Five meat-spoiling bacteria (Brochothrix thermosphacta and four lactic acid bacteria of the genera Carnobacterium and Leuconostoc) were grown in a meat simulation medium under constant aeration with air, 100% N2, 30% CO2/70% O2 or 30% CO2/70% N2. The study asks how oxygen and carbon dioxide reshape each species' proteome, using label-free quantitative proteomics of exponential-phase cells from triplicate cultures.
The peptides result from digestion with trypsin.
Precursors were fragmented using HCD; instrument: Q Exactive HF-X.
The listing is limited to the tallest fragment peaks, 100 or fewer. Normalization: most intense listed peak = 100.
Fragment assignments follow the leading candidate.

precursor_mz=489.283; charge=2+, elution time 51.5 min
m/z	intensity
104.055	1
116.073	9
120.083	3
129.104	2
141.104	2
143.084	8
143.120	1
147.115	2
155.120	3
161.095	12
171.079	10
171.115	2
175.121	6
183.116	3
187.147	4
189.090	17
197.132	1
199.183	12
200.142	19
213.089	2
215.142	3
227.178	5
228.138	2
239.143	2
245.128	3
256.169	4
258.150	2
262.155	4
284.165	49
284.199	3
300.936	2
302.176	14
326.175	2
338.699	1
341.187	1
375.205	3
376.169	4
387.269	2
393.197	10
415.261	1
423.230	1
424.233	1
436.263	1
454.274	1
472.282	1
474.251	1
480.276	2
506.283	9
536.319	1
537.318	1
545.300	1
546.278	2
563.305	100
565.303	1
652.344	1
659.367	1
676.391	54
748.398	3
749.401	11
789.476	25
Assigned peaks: 175.121 is y1 +R; 262.155 is y2 +S; 393.197 is y3 +M; 506.283 is y4 +I; 563.305 is y5 +G; 676.391 is y6 +L; 338.699 is y6^2+; 789.476 is y7 +L; 189.090 is b2 +ST; 302.176 is b3 +L; 415.261 is b4 +L; 472.282 is b5 +G; 245.128 is y2-17; 376.169 is y3-17; 545.300 is y5-18; 546.278 is y5-17; 659.367 is y6-17; 171.079 is b2-18; 284.165 is b3-18; 454.274 is b5-18; 161.095 is a2; 387.269 is a4; 480.276 is prec-18^2+; 143.120 is internal-LG-28; 171.115 is internal-LG; 187.147 is internal-TL-28; 197.132 is internal-TL-18; 199.183 is internal-LL-28; 215.142 is internal-TL; 227.178 is internal-LL; 284.199 is internal-LLG; 104.055 is Imm-M
Proposed sequence: STLLGIMSR (prob. 0.99)
Modified residues: none | Theoretical neutral mass: 976.5376 Da | Bonds covered: 7 of 8 | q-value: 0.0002